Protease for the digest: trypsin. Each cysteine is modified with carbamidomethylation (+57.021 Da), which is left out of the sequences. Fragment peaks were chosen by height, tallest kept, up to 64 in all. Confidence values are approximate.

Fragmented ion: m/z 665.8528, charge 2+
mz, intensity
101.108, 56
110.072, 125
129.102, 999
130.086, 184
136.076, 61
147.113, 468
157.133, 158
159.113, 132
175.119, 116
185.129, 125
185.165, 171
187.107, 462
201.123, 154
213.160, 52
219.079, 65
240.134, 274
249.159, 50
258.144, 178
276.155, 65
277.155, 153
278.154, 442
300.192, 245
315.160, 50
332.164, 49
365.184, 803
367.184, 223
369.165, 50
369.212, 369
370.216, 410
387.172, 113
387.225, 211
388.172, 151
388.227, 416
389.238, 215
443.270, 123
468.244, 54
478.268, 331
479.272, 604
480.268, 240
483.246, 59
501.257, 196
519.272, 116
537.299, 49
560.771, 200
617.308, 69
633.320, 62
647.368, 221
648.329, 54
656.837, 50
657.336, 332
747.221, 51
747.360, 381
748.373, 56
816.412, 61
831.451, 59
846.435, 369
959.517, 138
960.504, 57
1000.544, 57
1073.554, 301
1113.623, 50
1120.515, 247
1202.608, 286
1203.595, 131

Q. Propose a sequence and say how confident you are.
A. KENLVNEEVTR (confidence 99%)

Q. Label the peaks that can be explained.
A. 101.108 a1 | 175.119 y1 | 240.134 b2-H2O | 258.144 b2 | 365.184 y6-H2O++ | 468.244 b4-NH3 | 480.268 y8++ | 519.272 b9-H2O++ | 633.320 y5 | 656.837 precursor-H2O++ | 657.336 precursor-NH3++ | 747.360 y6 | 846.435 y7 | 959.517 y8 | 1073.554 y9 | 1202.608 y10

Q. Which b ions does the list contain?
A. b2.

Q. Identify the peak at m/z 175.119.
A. m/z 175.119 is labelled y1, which refers to the last residue (R), charge 1+.

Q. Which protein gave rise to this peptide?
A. Cell adhesion molecule CEACAM7 (CEACAM7, Q14002, Homo sapiens), residues 127 to 137.